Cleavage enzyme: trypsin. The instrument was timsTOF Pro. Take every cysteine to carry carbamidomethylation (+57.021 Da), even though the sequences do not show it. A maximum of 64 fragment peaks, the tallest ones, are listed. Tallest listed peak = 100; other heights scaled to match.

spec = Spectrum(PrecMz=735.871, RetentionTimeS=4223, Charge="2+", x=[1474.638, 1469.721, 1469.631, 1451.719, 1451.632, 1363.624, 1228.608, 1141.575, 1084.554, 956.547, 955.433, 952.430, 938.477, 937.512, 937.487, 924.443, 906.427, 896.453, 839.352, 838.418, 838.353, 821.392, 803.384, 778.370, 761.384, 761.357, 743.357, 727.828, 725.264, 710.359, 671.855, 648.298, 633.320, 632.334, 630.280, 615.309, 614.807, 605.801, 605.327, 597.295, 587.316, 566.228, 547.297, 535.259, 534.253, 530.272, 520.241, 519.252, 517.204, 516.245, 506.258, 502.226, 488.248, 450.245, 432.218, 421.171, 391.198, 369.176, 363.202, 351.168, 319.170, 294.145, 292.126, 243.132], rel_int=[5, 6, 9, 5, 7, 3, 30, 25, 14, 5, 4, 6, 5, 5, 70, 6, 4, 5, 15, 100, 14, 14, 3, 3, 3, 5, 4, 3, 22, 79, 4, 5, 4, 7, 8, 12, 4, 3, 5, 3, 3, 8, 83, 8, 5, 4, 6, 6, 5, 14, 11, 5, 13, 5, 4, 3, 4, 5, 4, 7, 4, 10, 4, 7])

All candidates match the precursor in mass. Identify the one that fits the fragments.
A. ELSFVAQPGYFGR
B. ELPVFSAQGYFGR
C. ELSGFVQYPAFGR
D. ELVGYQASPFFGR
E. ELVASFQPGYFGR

Candidate C, ELSGFVQYPAFGR.

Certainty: 99%
Fragment ions: b2 = 243.13; internal QY = 292.13; b4-H2O = 369.18; internal VQY = 391.20; y4 = 450.25; internal VQYP = 488.25; a5 = 506.26; b5-H2O = 516.25; y5-NH3 = 530.27; b5 = 534.25; y5 = 547.30; a6 = 605.33; y11-H2O++ = 605.80; y11++ = 614.81; b6-H2O = 615.31; b6 = 633.32; y6 = 710.36; b7 = 761.38; y7-NH3 = 821.39; y7 = 838.42; a8 = 896.45; b8-H2O = 906.43; b8 = 924.44; y8 = 937.49; y9 = 1084.55; y10 = 1141.58; y11 = 1228.61